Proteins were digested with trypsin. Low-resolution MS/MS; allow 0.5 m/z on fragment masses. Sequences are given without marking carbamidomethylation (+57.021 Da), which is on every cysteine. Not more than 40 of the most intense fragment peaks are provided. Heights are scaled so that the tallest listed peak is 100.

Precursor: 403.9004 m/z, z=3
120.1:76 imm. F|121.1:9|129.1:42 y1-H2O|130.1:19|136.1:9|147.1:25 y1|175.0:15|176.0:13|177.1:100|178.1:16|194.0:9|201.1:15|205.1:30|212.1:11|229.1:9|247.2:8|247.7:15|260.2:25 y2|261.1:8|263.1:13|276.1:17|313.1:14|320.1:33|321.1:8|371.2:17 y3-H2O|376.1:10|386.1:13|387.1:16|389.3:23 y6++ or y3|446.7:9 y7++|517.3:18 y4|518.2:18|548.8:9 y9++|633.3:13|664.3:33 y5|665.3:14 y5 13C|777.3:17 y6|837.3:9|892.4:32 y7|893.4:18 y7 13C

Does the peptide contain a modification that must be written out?
The answer is no.

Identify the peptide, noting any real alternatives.
LGFDLFKELK (prob. 99%)

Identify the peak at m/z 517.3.
What appears at m/z 517.3 is y4, namely the last 4 residues (KELK), charge 1+.

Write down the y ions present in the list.
y1, y2, y4, y5, y6, y7 and y9.

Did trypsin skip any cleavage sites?
1 found, after K7.

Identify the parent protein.
Serpin B13 (SERPINB13, Q9UIV8), residues 11 to 20.